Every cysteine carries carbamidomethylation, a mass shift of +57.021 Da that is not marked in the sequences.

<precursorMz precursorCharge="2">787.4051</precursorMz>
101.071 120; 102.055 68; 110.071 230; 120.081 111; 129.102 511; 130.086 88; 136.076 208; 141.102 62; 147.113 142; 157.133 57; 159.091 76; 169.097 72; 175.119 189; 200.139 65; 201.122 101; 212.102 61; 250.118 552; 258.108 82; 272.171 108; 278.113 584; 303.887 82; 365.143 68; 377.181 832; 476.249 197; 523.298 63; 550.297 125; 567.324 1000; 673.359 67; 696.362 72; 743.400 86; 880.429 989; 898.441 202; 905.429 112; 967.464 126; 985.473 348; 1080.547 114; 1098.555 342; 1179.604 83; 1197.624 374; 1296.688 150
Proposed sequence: NYVVLSW(+15.99)EPPTPR
ID confidence: 90%
Not ruled out: none found
PTMs: oxidation on W7
Formula: C73H108N18O21
Mass error: +1.3 ppm
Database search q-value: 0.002
Source protein: Myomesin-2 (MYOM2, P54296)
Organism: Homo sapiens
Measured neutral mass: 1572.796 Da
Peak assignments: imm(E) 102.055, imm(Y) 136.076, imm(W) 159.091, y1 175.119, internal-LS 201.122, a2 250.118, y2 272.171, b2 278.113, b3 377.181, b4 476.249, y5-NH3 550.297, y5 567.324, y6 696.362, y7-H2O 880.429, y7 898.441, y8-H2O 967.464, y8 985.473, y9-H2O 1080.547, y9 1098.555, y10-H2O 1179.604, y10 1197.624, y11 1296.688

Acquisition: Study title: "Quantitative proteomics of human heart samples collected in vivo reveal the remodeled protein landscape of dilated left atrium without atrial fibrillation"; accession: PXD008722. Species: Homo sapiens. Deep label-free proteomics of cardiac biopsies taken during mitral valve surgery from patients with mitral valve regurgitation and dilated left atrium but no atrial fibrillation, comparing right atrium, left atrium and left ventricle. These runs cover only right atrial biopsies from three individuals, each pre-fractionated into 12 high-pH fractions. The sample: material: right atrium biopsy; clinical group: mitral valve regurgitation; fraction: 4. Proteins were digested with trypsin. Fragmentation was carried out by HCD, with Q Exactive as the instrument.